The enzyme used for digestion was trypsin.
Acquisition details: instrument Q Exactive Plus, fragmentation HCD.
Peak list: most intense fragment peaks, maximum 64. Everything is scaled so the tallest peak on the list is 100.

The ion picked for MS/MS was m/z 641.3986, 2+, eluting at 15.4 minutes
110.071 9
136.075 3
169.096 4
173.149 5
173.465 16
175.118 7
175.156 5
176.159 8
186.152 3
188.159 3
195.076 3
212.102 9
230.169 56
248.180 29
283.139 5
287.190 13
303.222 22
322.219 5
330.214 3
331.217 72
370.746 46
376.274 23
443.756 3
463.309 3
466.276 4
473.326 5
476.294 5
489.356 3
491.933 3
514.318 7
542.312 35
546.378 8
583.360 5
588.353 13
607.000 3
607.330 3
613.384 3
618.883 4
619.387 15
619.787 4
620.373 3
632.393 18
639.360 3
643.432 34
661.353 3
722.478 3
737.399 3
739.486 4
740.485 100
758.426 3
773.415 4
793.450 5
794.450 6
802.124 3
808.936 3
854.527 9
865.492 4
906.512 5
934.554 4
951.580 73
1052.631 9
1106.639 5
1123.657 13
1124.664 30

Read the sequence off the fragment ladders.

For precursor m/z 641.3986 and charge 2+: neutral mass 1280.783 Da.

The y series is read from the C-terminus and starts from water plus a proton (19.018):
y1 376.274: +357.256 = K(+229.16)
y2 489.356: +113.082 = L/I
y3 546.378: +57.022 = G
y4 643.432: +97.054 = P
y5 740.485: +97.053 = P
y6 854.527: +114.042 = N
y7 951.580: +97.053 = P
From the final y ion to the whole peptide (MH+): 330.21 = T with the terminal +229.16

b ladder as read from the N-terminus, with a proton (1.007) as the base:
b1 331.217: +330.210 = T with the terminal +229.16
b3 542.312: +211.095 = tentatively N + P, order unknown
b4 639.360: +97.048 = P

The peptide matched here is (+229.16)-TPNPPGLK(+229.16); its mass is calculated as 1280.786 Da. Note that the steps do not separate L from I.

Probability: 0.99
Peak labels: 376.274 y1 | 489.356 y2 | 546.378 y3 | 643.432 y4 | 322.219 y4^2 | 740.485 y5 | 370.746 y5^2 | 854.527 y6 | 951.580 y7 | 476.294 y7^2 | 331.217 b1 | 542.312 b3 | 639.360 b4 | 934.554 y7-NH3 | 303.222 a1 | 514.318 a3 | 632.393 precursor-H2O^2 | 212.102 int. PN | 230.169 whole tag